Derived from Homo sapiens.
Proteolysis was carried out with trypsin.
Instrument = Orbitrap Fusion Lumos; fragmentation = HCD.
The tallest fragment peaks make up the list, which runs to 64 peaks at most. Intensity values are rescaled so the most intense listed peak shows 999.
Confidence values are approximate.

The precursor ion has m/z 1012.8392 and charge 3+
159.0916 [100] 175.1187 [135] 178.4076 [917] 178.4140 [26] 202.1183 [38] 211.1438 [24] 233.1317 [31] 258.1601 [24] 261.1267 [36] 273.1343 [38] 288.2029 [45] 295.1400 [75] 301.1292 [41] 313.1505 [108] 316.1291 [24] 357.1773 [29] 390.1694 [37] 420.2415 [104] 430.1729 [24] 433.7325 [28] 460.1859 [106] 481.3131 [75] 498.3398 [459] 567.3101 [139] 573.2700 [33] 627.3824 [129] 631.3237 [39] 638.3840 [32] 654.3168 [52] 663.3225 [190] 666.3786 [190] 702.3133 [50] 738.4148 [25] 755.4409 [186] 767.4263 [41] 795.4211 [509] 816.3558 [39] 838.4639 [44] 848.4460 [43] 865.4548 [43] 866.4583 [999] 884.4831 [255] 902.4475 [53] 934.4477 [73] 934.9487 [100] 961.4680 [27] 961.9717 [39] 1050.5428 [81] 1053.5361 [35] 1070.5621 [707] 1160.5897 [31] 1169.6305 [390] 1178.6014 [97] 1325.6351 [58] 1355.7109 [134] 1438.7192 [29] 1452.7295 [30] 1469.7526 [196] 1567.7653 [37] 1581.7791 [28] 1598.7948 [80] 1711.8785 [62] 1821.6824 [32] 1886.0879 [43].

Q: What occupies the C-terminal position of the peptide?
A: Arginine, written R.

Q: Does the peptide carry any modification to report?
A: Yes, the following: a TMTpro tag on the N-terminus and oxidation on M9.

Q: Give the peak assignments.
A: 175.1187 is y1, 288.2029 is y2, 498.3398 is y4, 627.3824 is y5, 755.4409 is y6, 884.4831 is y7, 1070.5621 is y8, 1169.6305 is y9, 1355.7109 is y10, 1469.7526 is y11, 1598.7948 is y12, 1711.8785 is y13, 420.2415 is b1, 567.3101 is b2, 666.3786 is b3, 795.4211 is b4, 866.4583 is b5, 1050.5428 is b7, 1178.6014 is b8, 1325.6351 is b9, 1438.7192 is b10, 1567.7653 is b11, 481.3131 is y4-17, 738.4148 is y6-17, 1053.5361 is y8-17, 1452.7295 is y11-17, 1581.7791 is y12-17, 848.4460 is b5-18, 1160.5897 is b8-18, 638.3840 is a3, 767.4263 is a4, 838.4639 is a5, 211.1438 is internal PL, 233.1317 is internal M(ox)L-28, 261.1267 is internal M(ox)L, 273.1343 is internal NW-28, 295.1400 is internal PSQ-18, 301.1292 is internal NW, 313.1505 is internal PSQ, 316.1291 is internal WE, 357.1773 is internal LEN, 390.1694 is internal M(ox)LE, 430.1729 is internal ENW, 460.1859 is internal PSQM(ox), 573.2700 is internal PSQM(ox)L, 702.3133 is internal PSQM(ox)LE, 159.0916 is W immonium

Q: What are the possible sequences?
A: (tmtpro)-DFVEAPSQM(ox)LENWVWEQEPLLR [0.99]

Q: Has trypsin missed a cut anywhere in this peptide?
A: No, none.

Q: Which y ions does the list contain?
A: y1, y2, y4, y5, y6, y7, y8, y9, y10, y11, y12 and y13.

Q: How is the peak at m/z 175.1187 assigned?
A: m/z 175.1187 is identified as y1, representing the last residue (R), charge 1+.